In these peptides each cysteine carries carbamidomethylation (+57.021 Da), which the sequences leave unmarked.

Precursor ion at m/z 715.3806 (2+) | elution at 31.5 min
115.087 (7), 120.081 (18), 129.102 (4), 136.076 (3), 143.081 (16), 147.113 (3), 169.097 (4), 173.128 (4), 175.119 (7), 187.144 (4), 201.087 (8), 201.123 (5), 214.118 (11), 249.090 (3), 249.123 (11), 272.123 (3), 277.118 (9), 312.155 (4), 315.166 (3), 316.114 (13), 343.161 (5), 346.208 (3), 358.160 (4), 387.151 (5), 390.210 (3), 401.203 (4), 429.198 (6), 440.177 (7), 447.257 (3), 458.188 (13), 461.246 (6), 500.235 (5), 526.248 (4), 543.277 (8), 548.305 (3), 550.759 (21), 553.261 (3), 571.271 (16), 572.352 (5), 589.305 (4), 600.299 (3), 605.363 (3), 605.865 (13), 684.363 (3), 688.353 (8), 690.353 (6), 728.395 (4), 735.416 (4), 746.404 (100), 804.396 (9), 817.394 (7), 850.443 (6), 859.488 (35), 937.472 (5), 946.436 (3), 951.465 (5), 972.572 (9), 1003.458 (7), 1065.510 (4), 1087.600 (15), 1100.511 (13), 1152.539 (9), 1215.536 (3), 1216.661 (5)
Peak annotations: 147.113: y_1 +K, 346.208: y_4 +GAA, 447.257: y_5 +T, 548.305: y_6 +T, 746.404: y_8 +PT, 859.488: y_9 +I, 972.572: y_10 +I, 1087.600: y_11 +N(+0.98), 143.081: b_2 +AA, 214.118: b_3 +A, 343.161: b_4 +E, 458.188: b_5 +N(+0.98), 571.271: b_6 +I, 684.363: b_7 +I, 129.102: y_1-H2O, 201.123: y_2-NH3, 728.395: y_8-H2O, 440.177: b_5-H2O, 553.261: b_6-H2O, 115.087: a_2, 315.166: a_4, 543.277: a_6, 201.087: internal AE, 272.123: internal AAE, 316.114: internal AEN(+0.98), 358.160: internal EN(+0.98)I, 387.151: internal AAEN(+0.98), 401.203: internal PTTT, 429.198: internal AEN(+0.98)I
Interpretation: AAAEN(+0.98)IIPTTTGAAK
Estimated probability: 0.99
Alternative assignments: n/a
Modified residues: deamidation on N5
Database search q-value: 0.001
Source protein: Glyceraldehyde-3-phosphate dehydrogenase (gap, A0A2A2UIN4)
Protein's organism: Streptomyces albidoflavus
Order not fixed by the main ion series: P8-T9, G12-A14

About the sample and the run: Peptides were generated by digestion with trypsin. Mass spectrometer Orbitrap Exploris 480, fragmentation HCD.